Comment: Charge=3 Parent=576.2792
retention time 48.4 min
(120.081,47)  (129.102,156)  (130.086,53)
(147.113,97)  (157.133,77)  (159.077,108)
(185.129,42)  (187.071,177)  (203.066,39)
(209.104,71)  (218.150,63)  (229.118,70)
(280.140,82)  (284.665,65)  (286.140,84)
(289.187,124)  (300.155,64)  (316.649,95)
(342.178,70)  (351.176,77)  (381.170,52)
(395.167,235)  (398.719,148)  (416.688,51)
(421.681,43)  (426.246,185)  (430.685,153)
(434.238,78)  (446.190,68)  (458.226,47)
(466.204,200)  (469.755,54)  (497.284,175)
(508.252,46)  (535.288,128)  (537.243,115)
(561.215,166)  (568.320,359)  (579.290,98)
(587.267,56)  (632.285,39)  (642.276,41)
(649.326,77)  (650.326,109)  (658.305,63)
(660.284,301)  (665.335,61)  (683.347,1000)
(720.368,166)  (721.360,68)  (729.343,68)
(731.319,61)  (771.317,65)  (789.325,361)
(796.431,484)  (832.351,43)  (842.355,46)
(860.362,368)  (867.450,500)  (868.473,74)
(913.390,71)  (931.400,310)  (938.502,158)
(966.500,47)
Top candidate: SDKDDVEAALDAAHAAK (prob. 0.99)
Mods: none; Chemical formula: C71H115N21O29; Calculated monoisotopic mass: 1725.8170 Da; Mass error: -0.7 ppm; Share of listed intensity explained: 76%; Backbone bonds with an ion: 14 of 16; Precursor neutral mass: 1725.816 Da
Fragment ions: 147.113 (y1); 218.150 (y2); 289.187 (y3); 426.246 (y4); 497.284 (y5); 568.320 (y6); 284.665 (y6(2+)); 683.347 (y7); 342.178 (y7(2+)); 796.431 (y8); 398.719 (y8(2+)); 434.238 (y9(2+)); 938.502 (y10); 469.755 (y10(2+)); 203.066 (b2); 446.190 (b4); 561.215 (b5); 660.284 (b6); 789.325 (b7); 395.167 (b7(2+)); 860.362 (b8); 430.685 (b8(2+)); 931.400 (b9); 466.204 (b9(2+)); 129.102 (y1-H2O); 130.086 (y1-NH3); 665.335 (y7-H2O); 642.276 (b6-H2O); 771.317 (b7-H2O); 842.355 (b8-H2O); 421.681 (b8-H2O(2+)); 913.390 (b9-H2O); 632.285 (a6); 157.133 (internal AL-CO); 159.077 (internal DA-CO); 185.129 (internal AL); 187.071 (internal DA); 209.104 (internal AH); 229.118 (internal VE); 280.140 (internal AAH); 300.155 (internal VEA); 351.176 (internal AAHA); 458.226 (internal KDDV)

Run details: The sample material stems from Methylocystis hydrogenophila. Digestion of the proteins employed trypsin. Which instrument? Q Exactive.